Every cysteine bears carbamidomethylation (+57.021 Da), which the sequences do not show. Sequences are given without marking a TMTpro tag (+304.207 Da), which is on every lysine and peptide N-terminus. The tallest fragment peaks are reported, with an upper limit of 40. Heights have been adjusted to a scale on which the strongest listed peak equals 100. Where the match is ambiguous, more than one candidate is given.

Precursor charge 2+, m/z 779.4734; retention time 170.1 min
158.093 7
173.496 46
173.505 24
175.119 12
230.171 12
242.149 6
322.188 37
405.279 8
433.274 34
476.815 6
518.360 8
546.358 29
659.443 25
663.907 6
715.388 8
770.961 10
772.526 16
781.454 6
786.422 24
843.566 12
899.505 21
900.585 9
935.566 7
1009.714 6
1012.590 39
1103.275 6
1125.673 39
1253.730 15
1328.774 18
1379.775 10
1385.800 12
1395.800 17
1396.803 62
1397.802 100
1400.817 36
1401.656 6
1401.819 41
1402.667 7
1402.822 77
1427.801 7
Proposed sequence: QLLLAGLQNAGR (confident, 99%)
Monoisotopic mass: 1556.9323 Da | Precursor error: -0.0 ppm | Cleavages seen: 7 of 11 | Order taken from the database: L7-G11
What each peak is:
m/z 1125.673: y11
m/z 1012.590: y10
m/z 433.274: b1
m/z 546.358: b2
m/z 659.443: b3
m/z 786.422: y8
m/z 899.505: y9
m/z 772.526: b4
m/z 175.119: y1
m/z 843.566: b5
m/z 770.961: parent-NH3++
m/z 900.585: b6
m/z 715.388: y7
m/z 518.360: a2
m/z 405.279: a1
m/z 158.093: y1-NH3
m/z 242.149: internal LAG

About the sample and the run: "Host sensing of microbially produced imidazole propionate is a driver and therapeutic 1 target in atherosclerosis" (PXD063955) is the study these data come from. Taxon: Mus musculus. The proteins underwent trypsin digestion. Note that the data were acquired on Orbitrap Fusion with HCD fragmentation.